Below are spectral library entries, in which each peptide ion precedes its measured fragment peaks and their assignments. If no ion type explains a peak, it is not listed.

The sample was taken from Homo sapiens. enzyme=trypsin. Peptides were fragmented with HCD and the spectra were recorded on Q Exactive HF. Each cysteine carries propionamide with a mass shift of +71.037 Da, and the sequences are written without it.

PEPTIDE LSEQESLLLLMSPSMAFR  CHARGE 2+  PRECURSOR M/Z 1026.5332
175.119 <25> y1 | 201.124 <9> b2 | 217.081 <5> SE internal | 227.176 <5> LL internal | 240.098 <8> EQ-H2O internal | 258.109 <14> EQ internal | 312.157 <7> b3-H2O | 314.208 <5> SLL internal |
330.168 <5> b3 | 345.141 <10> SEQ internal | 441.204 <6> b4-NH3 | 458.228 <6> b4 | 569.262 <5> b5-H2O | 587.270 <9> b5 | 656.287 <12> b6-H2O | 674.297 <9> b6 |
708.350 <51> y6 | 769.374 <17> b7-H2O | 787.381 <16> b7 | 795.382 <79> y7 | 900.469 <16> b8 | 926.422 <85> y8 | 996.526 <6> b9-NH3 | 1013.559 <10> b9 |
1039.507 <100> y9 | 1152.592 <91> y10 | 1265.678 <63> y11 | 1378.763 <18> y12 | 1465.795 <29> y13 | 1594.850 <13> y14
ID confidence: 99%

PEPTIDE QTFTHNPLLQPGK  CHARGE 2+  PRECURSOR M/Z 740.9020
110.072 <29> imm H | 120.081 <18> imm F | 129.102 <60> y1-H2O | 130.086 <21> y1-NH3 | 147.113 <39> y1 | 204.135 <16> y2 | 212.103 <6> b2-H2O | 283.176 <7> y3-H2O |
301.187 <100> y3 | 412.221 <17> y4-NH3 | 429.244 <6> y4 | 598.262 <7> b5-NH3 | 711.329 <10> b6-H2O | 712.303 <26> b6-NH3 | 729.331 <12> b6 | 732.392 <40> precursor-NH3++ |
752.468 <18> y7 | 866.518 <9> y8 | 922.440 <12> b8-NH3 | 1003.564 <7> y9 | 1034.535 <7> b9-H2O | 1035.531 <16> b9-NH3 | 1052.558 <14> b9 | 1162.593 <10> b10-H2O |
1163.588 <18> b10-NH3 | 1180.611 <13> b10
ID confidence: 99%

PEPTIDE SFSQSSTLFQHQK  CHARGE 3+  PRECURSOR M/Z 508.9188
110.072 <10> imm H | 120.081 <33> imm F | 129.102 <21> y1-H2O | 130.086 <5> y1-NH3 | 147.113 <11> y1 | 198.088 <3> SQ-H2O internal | 207.113 <100> a2 | 216.098 <22> SQ internal |
235.108 <15> b2 | 257.161 <3> y2-H2O | 258.146 <5> y2-NH3 | 261.159 <3> LF internal | 266.126 <3> QH internal | 275.172 <5> y2 | 285.121 <2> SQS-H2O internal | 303.130 <5> SQS internal |
344.183 <2> y5++ | 412.231 <12> y3 | 413.192 <2> FQH internal | 451.247 <2> y7++ | 494.763 <3> y8++ | 523.264 <5> y4-NH3 | 538.283 <7> y9++ | 540.290 <6> y4 |
593.306 <4> y10-H2O++ | 593.802 <6> y10-NH3++ | 636.823 <2> y11-H2O++ | 645.826 <10> y11++ | 670.330 <3> y5-NH3 | 687.359 <19> y5 | 800.444 <10> y6 | 901.486 <7> y7 |
988.522 <8> y8 | 1058.531 <2> y9-NH3 | 1075.554 <20> y9
ID confidence: 99%

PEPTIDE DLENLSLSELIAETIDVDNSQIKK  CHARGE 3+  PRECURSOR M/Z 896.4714
200.139 <10> NL-CO internal | 201.124 <100> a2 | 215.139 <7> TI internal | 217.082 <9> SE internal | 226.081 <11> EN-H2O internal | 228.136 <10> NL internal | 229.119 <43> b2 | 243.134 <8> LE internal |
244.093 <16> EN internal | 275.208 <9> y2 | 330.168 <25> a3 | 357.176 <9> LEN internal | 358.162 <20> b3 | 443.254 <10> LSEL internal | 472.204 <18> b4 | 568.261 <7> b5-NH3 |
585.286 <19> b5 | 717.432 <19> y6 | 730.889 <10> y13++ | 787.422 <10> y14++ | 832.453 <22> y7 | 908.480 <7> y16++ | 931.520 <24> y8 | 952.007 <19> y17++ |
1046.547 <43> y9 | 1052.064 <19> y19++ | 1052.562 <27> y19++ isotope | 1159.634 <27> y10 | 1260.681 <44> y11 | 1371.701 <8> y12-H2O | 1389.728 <43> y12 | 1442.740 <9> y13-H2O |
1460.763 <86> y13 | 1573.854 <31> y14 | 1686.928 <8> y15
ID confidence: 99%